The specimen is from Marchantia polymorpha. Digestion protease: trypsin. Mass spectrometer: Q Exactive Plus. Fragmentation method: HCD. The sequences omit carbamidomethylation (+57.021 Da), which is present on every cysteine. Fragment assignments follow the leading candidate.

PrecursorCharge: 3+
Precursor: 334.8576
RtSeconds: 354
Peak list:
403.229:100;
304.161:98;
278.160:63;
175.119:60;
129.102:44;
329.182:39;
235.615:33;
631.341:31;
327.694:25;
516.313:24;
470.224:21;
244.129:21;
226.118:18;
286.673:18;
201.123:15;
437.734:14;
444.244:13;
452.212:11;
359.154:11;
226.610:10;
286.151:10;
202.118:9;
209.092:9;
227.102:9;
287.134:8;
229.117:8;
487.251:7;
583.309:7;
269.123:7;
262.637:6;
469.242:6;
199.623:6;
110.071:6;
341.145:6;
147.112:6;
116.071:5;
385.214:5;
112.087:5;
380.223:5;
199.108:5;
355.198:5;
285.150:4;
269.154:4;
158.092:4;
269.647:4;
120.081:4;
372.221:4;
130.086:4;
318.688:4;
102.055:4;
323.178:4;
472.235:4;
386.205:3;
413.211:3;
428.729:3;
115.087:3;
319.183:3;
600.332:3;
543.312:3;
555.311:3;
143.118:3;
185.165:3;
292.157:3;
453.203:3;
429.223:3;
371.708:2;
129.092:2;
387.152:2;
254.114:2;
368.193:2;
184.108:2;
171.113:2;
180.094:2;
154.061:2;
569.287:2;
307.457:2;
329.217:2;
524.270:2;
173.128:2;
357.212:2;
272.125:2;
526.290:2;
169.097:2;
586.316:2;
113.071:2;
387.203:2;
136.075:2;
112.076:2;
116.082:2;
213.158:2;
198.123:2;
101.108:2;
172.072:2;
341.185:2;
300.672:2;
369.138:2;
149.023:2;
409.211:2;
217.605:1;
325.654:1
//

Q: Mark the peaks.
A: 175.119 = y_1 | 304.161 = y_2 | 403.229 = y_3 | 202.118 = y_3++ | 516.313 = y_4 | 631.341 = y_5 | 380.223 = y_6++ | 437.734 = y_7++ | 244.129 = b_2 | 372.221 = b_3 | 487.251 = b_4 | 600.332 = b_5 | 300.672 = b_5++ | 158.092 = y_1-NH3 | 286.151 = y_2-H2O | 287.134 = y_2-NH3 | 386.205 = y_3-NH3 | 371.708 = y_6-NH3++ | 428.729 = y_7-H2O++ | 429.223 = y_7-NH3++ | 226.118 = b_2-H2O | 227.102 = b_2-NH3 | 355.198 = b_3-NH3 | 469.242 = b_4-H2O | 470.224 = b_4-NH3 | 235.615 = b_4-NH3++ | 583.309 = b_5-NH3 | 292.157 = b_5-NH3++ | 101.108 = a_1 | 329.182 = p-NH3+++ | 185.165 = IV-CO internal | 201.123 = DI-CO internal | 213.158 = IV internal | 229.117 = DI internal | 357.212 = KDI internal | 359.154 = DKD internal | 102.055 = imm E | 112.087 = imm R-NH3

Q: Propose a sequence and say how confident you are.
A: KDKDIVER - confident

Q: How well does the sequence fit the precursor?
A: Calc. m/z 334.8575, error +0.4 ppm.

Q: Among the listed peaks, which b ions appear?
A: b2, b3, b4 and b5.